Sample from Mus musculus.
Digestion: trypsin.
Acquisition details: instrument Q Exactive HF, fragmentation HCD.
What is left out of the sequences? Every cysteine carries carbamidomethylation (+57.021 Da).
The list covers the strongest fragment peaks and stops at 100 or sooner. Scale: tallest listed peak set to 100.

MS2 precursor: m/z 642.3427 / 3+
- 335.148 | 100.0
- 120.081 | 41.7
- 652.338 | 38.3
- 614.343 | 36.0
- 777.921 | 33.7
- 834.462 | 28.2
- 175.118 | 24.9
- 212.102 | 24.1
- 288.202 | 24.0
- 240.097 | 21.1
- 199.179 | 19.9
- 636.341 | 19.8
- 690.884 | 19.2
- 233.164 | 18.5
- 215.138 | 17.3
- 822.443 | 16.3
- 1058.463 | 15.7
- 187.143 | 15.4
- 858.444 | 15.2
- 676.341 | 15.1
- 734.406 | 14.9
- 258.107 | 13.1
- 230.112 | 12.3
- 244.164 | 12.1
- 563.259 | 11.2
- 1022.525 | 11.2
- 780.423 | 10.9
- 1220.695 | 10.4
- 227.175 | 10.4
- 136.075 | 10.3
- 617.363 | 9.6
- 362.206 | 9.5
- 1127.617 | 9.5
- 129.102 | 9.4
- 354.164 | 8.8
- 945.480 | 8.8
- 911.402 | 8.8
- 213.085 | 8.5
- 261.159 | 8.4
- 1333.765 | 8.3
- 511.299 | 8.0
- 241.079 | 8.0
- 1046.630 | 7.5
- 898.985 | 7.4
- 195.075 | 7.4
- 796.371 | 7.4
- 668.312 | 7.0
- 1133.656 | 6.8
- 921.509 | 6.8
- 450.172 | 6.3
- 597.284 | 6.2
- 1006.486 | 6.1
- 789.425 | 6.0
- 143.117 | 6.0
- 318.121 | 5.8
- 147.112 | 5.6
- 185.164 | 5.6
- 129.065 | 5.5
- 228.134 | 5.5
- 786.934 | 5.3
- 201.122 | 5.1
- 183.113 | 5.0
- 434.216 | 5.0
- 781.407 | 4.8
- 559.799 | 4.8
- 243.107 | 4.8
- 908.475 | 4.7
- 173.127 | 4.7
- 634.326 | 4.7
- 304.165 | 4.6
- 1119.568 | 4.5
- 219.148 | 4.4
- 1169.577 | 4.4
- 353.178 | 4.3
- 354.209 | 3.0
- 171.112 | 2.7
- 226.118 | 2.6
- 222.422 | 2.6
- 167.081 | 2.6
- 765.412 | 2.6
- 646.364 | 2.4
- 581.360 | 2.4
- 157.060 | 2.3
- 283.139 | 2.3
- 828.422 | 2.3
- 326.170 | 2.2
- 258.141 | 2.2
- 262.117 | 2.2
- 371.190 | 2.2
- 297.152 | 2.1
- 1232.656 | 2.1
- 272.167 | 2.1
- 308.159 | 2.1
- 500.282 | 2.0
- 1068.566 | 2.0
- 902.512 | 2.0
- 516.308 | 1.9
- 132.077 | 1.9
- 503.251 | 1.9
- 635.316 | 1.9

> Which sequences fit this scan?
QELSSPRPQLLLLDCR - 99%

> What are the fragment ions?
175.118,y1
230.112,a2
240.097,b2-H2O
241.079,b2-NH3
258.107,b2
318.121,y2-NH3
335.148,y2
353.178,b3-H2O
354.164,b3-NH3
371.190,b3
450.172,y3
559.799,b10-H2O^2+
563.259,y4
636.341,parent-H2O^3+
676.341,y5
690.884,y11^2+
734.406,y12^2+
777.921,y13^2+
786.934,b14-H2O^2+
789.425,y6
834.462,y14^2+
898.985,y15^2+
902.512,y7
1006.486,b9-NH3
1119.568,b10-NH3
1127.617,y9
1232.656,b11-NH3

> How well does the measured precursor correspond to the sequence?
Taking 642.3473 as the calculated m/z, the error equals -7.1 ppm.